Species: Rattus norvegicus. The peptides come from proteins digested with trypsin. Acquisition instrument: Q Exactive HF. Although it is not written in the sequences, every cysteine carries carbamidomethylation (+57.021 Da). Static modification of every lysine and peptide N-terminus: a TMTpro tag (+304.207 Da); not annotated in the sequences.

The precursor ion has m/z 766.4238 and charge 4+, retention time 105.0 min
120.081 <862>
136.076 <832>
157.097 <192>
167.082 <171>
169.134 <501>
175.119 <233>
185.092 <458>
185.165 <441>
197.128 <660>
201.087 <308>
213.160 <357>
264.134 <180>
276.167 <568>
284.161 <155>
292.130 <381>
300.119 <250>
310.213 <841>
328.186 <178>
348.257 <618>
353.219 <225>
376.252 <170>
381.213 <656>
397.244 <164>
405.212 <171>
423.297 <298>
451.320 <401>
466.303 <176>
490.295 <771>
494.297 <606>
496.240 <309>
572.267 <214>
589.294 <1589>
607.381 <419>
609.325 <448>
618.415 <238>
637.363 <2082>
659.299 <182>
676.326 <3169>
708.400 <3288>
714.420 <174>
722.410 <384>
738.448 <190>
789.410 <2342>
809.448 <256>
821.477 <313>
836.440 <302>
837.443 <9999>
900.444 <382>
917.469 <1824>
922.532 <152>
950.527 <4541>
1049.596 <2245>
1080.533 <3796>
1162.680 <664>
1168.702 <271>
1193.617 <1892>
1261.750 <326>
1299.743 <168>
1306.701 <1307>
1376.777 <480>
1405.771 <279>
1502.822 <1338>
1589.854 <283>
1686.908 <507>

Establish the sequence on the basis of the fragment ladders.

The uncharged mass of the precursor at m/z 766.4238 (4+) is 3061.666 Da.

y-ion series, C-terminus onward, starting at 19.018 (water plus a proton):
y1 175.119: +156.101 = R
y2 276.167: +101.048 = T
y3 405.212: +129.045 = E
y5 589.294: +184.082 = possibly P + S
y6 676.326: +87.032 = S
y7 789.410: +113.084 = L/I
y8 917.469: +128.059 = Q
y9 1080.533: +163.064 = Y
y10 1193.617: +113.084 = L/I
y11 1306.701: +113.084 = L/I
y12 1405.771: +99.070 = V
y13 1502.822: +97.051 = P
y14 1589.854: +87.032 = S
y15 1686.908: +97.054 = P
What is left from the last y ion to MH+: 1375.77 = a gap, left open

Series: b; read from: N-terminus; start: a proton (1.007):
b1 376.252: +375.245 = A with the terminal +304.21
b2 490.295: +114.043 = N
b3 637.363: +147.068 = F
b4 708.400: +71.037 = A
b5 837.443: +129.043 = E
b6 950.527: +113.084 = L/I
b7 1049.596: +99.069 = V
b8 1162.680: +113.084 = L/I
b9 1261.750: +99.070 = V
b10 1376.777: +115.027 = D

What the steps support is ANFAELVLVDPSPVLLYQLS(184.082 Da)ETR; they leave the rest open. Leu and Ile weigh the same, so both are written L.

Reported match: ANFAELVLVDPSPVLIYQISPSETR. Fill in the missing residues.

PS weighs 184.085, for the gap of 184.082.
Its calculated mass is 3061.666 Da, and the precursor gives 3061.666.

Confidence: 99%
Peak labels: 120.081 -> imm F; 136.076 -> imm Y; 157.097 -> internal PS-CO; 167.082 -> internal PS-H2O; 169.134 -> internal PV-CO; 175.119 -> y1; 185.092 -> internal PS; 185.165 -> internal LV-CO; 197.128 -> internal PV; 201.087 -> internal AE; 213.160 -> internal LV; 264.134 -> internal YQ-CO; 276.167 -> y2; 284.161 -> internal SPV; 292.130 -> internal YQ; 300.119 -> internal DPS; 310.213 -> internal PVL; 328.186 -> internal LVD; 348.257 -> a1; 376.252 -> b1; 381.213 -> internal PSPV; 397.244 -> internal SPVL; 405.212 -> y3; 423.297 -> internal PVLI; 490.295 -> b2; 494.297 -> internal PSPVL; 572.267 -> y5-NH3; 589.294 -> y5; 607.381 -> internal PSPVLI; 637.363 -> b3; 659.299 -> y6-NH3; 676.326 -> y6; 708.400 -> b4; 714.420 -> internal PVLIYQ; 789.410 -> y7; 809.448 -> a5; 837.443 -> b5; 900.444 -> y8-NH3; 917.469 -> y8; 922.532 -> a6; 950.527 -> b6; 1049.596 -> b7; 1080.533 -> y9; 1162.680 -> b8; 1193.617 -> y10; 1261.750 -> b9; 1306.701 -> y11; 1376.777 -> b10; 1405.771 -> y12; 1502.822 -> y13; 1589.854 -> y14; 1686.908 -> y15